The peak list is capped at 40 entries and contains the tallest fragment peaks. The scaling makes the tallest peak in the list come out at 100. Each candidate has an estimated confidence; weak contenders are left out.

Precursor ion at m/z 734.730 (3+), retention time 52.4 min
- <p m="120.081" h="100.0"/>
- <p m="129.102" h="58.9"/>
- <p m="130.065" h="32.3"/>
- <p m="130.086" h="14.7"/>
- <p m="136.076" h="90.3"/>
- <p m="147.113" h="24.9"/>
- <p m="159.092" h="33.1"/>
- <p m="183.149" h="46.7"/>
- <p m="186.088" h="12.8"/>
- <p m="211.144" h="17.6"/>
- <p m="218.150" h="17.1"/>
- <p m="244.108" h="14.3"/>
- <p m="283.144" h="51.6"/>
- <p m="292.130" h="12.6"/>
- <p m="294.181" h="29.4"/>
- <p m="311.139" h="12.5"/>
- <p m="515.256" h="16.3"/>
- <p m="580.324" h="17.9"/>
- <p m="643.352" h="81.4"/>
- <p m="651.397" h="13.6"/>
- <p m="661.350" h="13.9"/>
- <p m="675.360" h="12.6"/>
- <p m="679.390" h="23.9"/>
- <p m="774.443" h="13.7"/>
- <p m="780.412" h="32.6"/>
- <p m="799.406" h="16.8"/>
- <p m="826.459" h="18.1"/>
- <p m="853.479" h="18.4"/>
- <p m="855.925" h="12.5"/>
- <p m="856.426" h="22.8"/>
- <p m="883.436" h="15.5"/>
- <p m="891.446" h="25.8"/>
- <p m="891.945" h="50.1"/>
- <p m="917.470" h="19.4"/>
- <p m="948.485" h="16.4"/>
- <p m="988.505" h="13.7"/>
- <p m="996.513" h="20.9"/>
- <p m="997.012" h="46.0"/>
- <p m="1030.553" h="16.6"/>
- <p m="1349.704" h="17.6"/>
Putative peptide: KEAEKPAVPETAGIKFPDFK
Conf.: 0.60
Other candidates: something else [0.40]
Assignments:
120.08 → imm. F
129.10 → y1-H2O
130.09 → y1-NH3
147.11 → y1
294.18 → y2
675.36 → y12^2
853.48 → b8
1349.70 → y12

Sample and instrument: The sample was obtained from Homo sapiens. Experimental condition: strain: HEK-293T; material: nuclear extract; extract: mNeonGreen-Trap immunoprecipitation. Digestion of the proteins employed trypsin. These are HCD spectra acquired on Orbitrap Exploris 480.